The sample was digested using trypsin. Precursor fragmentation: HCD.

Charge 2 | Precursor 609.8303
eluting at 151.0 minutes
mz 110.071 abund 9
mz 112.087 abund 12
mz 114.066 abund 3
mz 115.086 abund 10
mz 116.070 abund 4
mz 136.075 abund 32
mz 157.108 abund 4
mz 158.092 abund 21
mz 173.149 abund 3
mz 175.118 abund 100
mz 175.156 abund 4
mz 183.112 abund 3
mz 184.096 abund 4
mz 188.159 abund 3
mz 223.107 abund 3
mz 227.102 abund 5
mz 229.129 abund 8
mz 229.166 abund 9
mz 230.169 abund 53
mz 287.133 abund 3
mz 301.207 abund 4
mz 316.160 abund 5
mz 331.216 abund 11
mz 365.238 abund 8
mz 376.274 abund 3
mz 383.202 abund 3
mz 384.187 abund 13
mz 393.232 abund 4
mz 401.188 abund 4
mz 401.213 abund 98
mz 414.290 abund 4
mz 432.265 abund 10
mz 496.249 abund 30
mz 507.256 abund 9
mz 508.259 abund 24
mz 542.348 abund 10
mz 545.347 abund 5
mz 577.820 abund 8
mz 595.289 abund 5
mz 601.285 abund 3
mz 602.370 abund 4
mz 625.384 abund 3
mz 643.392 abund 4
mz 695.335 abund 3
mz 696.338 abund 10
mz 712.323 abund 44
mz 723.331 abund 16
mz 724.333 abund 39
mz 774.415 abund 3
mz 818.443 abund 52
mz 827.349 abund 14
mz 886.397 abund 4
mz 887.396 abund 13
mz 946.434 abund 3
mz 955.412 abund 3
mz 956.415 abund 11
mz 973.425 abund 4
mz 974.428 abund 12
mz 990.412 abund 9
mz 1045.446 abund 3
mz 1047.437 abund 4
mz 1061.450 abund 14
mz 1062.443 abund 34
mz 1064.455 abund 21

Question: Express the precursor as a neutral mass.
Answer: 1217.646 Da, from (m/z − 1.00728) × 2.

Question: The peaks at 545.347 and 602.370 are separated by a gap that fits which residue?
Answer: The residue matching the gap of 57.023 is glycine (G), residue mass 57.021.

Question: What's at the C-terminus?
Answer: Arginine (R)

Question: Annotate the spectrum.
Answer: 175.118 -> y1 +R, 401.213 -> y3 +PE, 331.216 -> b1 +(tmt)-T, 432.265 -> b2 +T, 545.347 -> b3 +L, 602.370 -> b4 +G, 818.443 -> b6 +TD, 157.108 -> y1-H2O, 158.092 -> y1-NH3, 287.133 -> y2-NH3, 383.202 -> y3-H2O, 384.187 -> y3-NH3, 112.087 -> immonium R-NH3, 230.169 -> whole tag

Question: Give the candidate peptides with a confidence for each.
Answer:
  (tmt)-TTLGTDPER [fairly confident, 95%]
Probable second peptide in the scan: (tmt)-YDSEYSAR, charge 2, m/z 610.29; its peaks: 496.249 -> y4, 508.259 -> b2, 595.289 -> b3, 712.323 -> y6, 724.333 -> b4, 827.349 -> y7, 887.396 -> b5, 974.428 -> b6